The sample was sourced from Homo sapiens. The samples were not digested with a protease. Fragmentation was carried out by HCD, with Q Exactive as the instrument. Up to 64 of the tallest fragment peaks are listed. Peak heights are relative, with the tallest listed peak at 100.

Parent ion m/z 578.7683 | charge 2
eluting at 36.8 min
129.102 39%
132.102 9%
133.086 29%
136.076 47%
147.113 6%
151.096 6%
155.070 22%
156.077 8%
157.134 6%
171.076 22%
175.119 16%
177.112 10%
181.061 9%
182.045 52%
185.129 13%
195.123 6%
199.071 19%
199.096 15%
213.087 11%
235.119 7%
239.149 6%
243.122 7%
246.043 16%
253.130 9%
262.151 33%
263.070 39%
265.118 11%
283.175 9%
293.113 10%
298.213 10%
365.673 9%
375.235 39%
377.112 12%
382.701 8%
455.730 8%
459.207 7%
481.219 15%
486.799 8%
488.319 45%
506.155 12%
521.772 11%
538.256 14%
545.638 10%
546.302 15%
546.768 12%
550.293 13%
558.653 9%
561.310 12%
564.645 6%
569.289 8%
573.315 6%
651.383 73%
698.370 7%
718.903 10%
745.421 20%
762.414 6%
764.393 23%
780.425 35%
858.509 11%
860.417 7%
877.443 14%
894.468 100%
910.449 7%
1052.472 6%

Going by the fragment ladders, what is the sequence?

Precursor at m/z 578.7683 and 2+, hence neutral mass 1155.522 Da.

We read the y series from the C-terminus, starting from water plus a proton (19.018):
y1 175.119: +156.101 = R
y2 262.151: +87.032 = S
y3 375.235: +113.084 = L/I
y4 488.319: +113.084 = L/I
y5 651.383: +163.064 = Y
y6 780.425: +129.042 = E
y7 894.468: +114.043 = N
Remaining mass between the last y ion and MH+: 262.06 = perhaps D + M(+15.99), or M + M (order unknown)

b ladder, read from the N-terminal end, beginning with a proton (1.007):
b2 263.070: +262.063 = perhaps D + M(+15.99), or M + M (order unknown)
b3 377.112: +114.042 = N
b4 506.155: +129.043 = E

Sequence with mass gaps: <gap 262.063>NEYLLSR. L = Leu or Ile.

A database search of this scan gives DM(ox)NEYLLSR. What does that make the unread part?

262.063: DM(ox), 262.062 by calculation
Its calculated mass is 1155.523 Da, and the precursor gives 1155.522.

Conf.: 99%
Peak labels:
175.119: y1
262.151: y2
375.235: y3
488.319: y4
651.383: y5
780.425: y6
894.468: y7
263.070: b2
377.112: b3
506.155: b4
762.414: y6-H2O
877.443: y7-NH3
199.071: b2-CH4SO
546.768: parent-CH4SO(2+)
265.118: EY-CO internal
293.113: EY internal
136.076: imm Y